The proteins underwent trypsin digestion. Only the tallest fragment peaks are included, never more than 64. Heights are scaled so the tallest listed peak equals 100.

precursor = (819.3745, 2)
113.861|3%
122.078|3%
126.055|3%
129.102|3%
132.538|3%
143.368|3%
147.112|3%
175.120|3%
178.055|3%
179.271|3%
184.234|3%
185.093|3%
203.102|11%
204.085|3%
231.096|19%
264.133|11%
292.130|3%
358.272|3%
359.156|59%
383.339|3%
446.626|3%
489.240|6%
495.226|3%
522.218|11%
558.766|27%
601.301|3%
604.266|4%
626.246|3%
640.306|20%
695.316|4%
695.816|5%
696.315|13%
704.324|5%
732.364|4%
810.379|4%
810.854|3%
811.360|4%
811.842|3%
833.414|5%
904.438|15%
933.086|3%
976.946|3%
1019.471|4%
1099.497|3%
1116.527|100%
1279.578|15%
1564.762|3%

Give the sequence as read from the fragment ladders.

The neutral mass is 1636.734 Da for the 2+ precursor at m/z 819.3745.

y ions in order from the C-terminus, measured from water plus a proton (19.018):
y1 175.120: +156.102 = R
y 489.240: +314.120 = a gap that may be Q + W (this step gives no order)
y 604.266: +115.026 = D
y 732.364: +128.098 = K
y 833.414: +101.050 = T
y 904.438: +71.024 = A
y 1019.471: +115.033 = D
y 1116.527: +97.056 = P
y 1279.578: +163.051 = Y
MH+ exceeds the last y ion by 358.16, corresponding to residues not identified by this step

For the b series, read from the N-terminus and start from a proton (1.007):
b2 231.096: +230.089 = a gap that may be E + T (this step gives no order)
b3 359.156: +128.060 = Q
b4 522.218: +163.062 = Y

The steps fix <gap 230.089>QYPDATKD<gap 314.120>R, where a mass stands for residues that they leave open.

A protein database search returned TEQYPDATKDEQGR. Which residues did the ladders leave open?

TE weighs 230.090, for the gap of 230.089.
EQG weighs 314.123, for the gap of 314.120.
Calculated mass 1636.733 Da; observed 1636.734 Da.

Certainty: 0.99
What each peak is: 175.120 -> y1, 489.240 -> y4, 604.266 -> y5, 732.364 -> y6, 833.414 -> y7, 904.438 -> y8, 1019.471 -> y9, 1116.527 -> y10, 558.766 -> y10²⁺, 1279.578 -> y11, 640.306 -> y11²⁺, 704.324 -> y12²⁺, 231.096 -> b2, 359.156 -> b3, 522.218 -> b4, 1099.497 -> y10-NH3, 695.316 -> y12-H2O²⁺, 695.816 -> y12-NH3²⁺, 203.102 -> a2, 810.379 -> precursor-H2O²⁺, 810.854 -> precursor-NH3²⁺, 264.133 -> internal QY-CO, 292.130 -> internal QY, 811.360 -> precursor-NH3²⁺ M+1